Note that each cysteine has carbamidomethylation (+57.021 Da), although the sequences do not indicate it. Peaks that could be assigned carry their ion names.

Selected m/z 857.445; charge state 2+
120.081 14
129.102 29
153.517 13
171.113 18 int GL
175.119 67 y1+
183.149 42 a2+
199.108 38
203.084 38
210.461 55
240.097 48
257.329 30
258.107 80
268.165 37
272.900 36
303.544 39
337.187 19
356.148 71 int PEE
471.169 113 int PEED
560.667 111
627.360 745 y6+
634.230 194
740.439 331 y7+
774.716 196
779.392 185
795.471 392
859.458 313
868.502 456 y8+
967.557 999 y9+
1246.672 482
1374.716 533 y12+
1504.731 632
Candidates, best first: {"IPEEDYVQLPANGLR": "90%"}
Modifications: none | Chemical formula: C76H120N20O25 | Calculated mass: 1712.8733 Da | Explained intensity: 53% | From protein: peptidylprolyl isomerase (CHLRE_10g466850v5, A0A2K3DCA6) | Order taken from the database: I1-E3, E4-Y6, P10-L14

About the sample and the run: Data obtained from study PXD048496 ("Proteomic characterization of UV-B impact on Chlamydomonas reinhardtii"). Sample organism: Chlamydomonas reinhardtii. Cells disrupted with glass beads; membrane-enriched pellet solubilized in SDS/Laemmli, stacked in NuPAGE gel, in-gel trypsin digestion; nanoLC-MS/MS on a C18 column with 120-min gradient, Q Exactive HF, label-free. The sample: material: cells, membrane-enriched pellet; treatment: UV-B; time: 16 h; medium: High Salt Medium. Proteins were digested with trypsin. Measured on Q Exactive HF.